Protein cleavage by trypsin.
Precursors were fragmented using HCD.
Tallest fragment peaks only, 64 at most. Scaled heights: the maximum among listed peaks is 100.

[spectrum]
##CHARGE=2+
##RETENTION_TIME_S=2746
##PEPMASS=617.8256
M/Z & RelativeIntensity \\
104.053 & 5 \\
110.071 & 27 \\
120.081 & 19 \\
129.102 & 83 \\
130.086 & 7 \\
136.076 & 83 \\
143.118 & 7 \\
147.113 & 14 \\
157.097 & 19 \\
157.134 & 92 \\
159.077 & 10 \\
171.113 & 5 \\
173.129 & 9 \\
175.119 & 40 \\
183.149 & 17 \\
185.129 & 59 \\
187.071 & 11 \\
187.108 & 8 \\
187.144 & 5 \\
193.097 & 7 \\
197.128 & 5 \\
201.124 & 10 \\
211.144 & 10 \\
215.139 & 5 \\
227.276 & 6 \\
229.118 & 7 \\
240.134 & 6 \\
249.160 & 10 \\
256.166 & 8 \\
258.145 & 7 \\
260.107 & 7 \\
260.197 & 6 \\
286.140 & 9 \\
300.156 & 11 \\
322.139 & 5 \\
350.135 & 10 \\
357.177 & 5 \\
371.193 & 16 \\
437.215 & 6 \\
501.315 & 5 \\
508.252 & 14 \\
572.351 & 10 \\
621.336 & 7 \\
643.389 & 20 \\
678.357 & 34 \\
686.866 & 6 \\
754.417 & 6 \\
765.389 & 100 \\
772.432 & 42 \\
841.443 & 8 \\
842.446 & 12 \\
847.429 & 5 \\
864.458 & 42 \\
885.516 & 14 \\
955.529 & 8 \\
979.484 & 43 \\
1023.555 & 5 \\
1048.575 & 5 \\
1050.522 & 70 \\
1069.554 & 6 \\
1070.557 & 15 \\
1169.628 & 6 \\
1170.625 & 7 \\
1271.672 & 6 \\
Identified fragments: 175.119 = y1 +R; 501.315 = y4 +VNL; 572.351 = y5 +A; 643.389 = y6 +A; 772.432 = y7 +E; 885.516 = y8 +I; 1048.575 = y9 +Y; 187.071 = b2 +GE; 350.135 = b3 +Y; 754.417 = y7-H2O; 159.077 = a2; 322.139 = a3; 371.193 = internal-EAAV; 136.076 = immonium Y
Peptide: GEYIEAAVNLR, probability 99%
Mods: none
Elemental formula: C54H87N15O18
Monoisotopic mass: 1233.6354 Da
Mass error: +1.0 ppm
Bonds covered: 7 of 10
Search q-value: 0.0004
Measured neutral mass: 1233.637 Da
Order not shown by the fragments: G1-E2, V8-L10